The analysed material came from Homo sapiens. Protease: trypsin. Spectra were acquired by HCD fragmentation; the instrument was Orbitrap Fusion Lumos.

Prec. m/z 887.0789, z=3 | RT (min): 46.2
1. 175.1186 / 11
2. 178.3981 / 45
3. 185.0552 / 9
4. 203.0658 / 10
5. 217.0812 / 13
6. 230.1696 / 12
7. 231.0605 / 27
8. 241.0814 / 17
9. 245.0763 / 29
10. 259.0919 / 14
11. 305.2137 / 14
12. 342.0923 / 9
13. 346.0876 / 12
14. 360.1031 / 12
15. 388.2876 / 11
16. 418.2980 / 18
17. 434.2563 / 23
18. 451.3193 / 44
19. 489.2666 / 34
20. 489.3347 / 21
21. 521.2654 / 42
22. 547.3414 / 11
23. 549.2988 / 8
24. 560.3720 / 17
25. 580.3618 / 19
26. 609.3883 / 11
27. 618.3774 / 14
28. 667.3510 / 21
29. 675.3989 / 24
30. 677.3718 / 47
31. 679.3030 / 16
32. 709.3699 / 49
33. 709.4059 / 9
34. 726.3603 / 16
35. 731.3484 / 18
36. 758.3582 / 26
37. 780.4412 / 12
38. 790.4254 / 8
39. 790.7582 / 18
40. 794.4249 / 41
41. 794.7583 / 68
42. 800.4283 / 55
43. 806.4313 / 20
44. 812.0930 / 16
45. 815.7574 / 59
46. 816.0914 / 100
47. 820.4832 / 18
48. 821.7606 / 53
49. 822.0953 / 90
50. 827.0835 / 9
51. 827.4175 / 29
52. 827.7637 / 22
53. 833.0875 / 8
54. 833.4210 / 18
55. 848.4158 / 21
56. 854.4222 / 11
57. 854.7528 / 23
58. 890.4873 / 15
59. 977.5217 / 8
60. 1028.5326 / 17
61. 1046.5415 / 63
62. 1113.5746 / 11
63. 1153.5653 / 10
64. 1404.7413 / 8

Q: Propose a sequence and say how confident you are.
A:
1) (+304.21)-ELAGNTSS(+79.97)PPLS(+79.97)PGRPSPM(+15.99)QR - 0.98

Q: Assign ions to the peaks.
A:
y1 175.1186
whole tag 305.2137
b1 434.2563
y9-CH4SO++ 489.2666
y9++ 521.2654
b2 547.3414
b3 618.3774
y6-CH4SO 667.3510
b4 675.3989
y13-H3PO4++ 709.3699
y13-CH4SO++ 726.3603
y6 731.3484
y13++ 758.3582
prec-H3PO4+++ 854.4222
prec-H3PO4+++ M+1 854.7528
b6 890.4873
b7 977.5217
b8-H3PO4 1046.5415

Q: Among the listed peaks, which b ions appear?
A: b1, b2, b3, b4, b6 and b7.